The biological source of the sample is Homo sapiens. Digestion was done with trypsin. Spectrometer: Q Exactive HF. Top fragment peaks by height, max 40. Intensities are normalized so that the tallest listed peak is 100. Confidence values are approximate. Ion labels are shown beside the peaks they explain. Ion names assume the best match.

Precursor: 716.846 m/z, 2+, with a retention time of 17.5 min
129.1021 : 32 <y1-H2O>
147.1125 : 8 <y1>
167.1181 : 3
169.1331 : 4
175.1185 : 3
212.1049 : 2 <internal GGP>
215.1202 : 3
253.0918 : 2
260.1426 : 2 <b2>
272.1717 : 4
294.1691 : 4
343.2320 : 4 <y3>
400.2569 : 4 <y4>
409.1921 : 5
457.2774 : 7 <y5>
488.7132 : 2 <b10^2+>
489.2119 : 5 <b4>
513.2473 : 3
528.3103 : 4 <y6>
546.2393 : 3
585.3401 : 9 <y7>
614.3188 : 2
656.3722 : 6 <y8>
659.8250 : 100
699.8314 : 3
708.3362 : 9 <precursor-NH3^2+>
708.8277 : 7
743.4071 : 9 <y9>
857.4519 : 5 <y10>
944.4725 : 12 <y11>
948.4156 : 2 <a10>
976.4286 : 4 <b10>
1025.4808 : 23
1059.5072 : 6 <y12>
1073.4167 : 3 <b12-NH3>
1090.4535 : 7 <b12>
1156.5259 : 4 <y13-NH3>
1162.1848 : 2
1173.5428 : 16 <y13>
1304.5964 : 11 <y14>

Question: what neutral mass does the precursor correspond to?
Using (m/z − 1.00728) × 2, the mass is 1431.677 Da.

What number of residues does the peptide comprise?
The peptide has 15 residues.

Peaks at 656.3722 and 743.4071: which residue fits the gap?
gap=87.0349; residue=serine (S); residue mass=87.0320

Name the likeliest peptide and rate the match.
{"KMNDSNSAGAGGPVK": "confident"}

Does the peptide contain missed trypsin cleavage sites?
missed=1; after K1.

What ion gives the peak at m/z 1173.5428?
The m/z 1173.5428 peak is y13, meaning the last 13 residues (NDSNSAGAGGPVK), charge 1+.

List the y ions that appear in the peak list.
y1, y3, y4, y5, y6, y7, y8, y9, y10, y11, y12, y13 and y14.

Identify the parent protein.
Ras-related protein Rab-8B (RAB8B, Q92930), residues 176 to 190.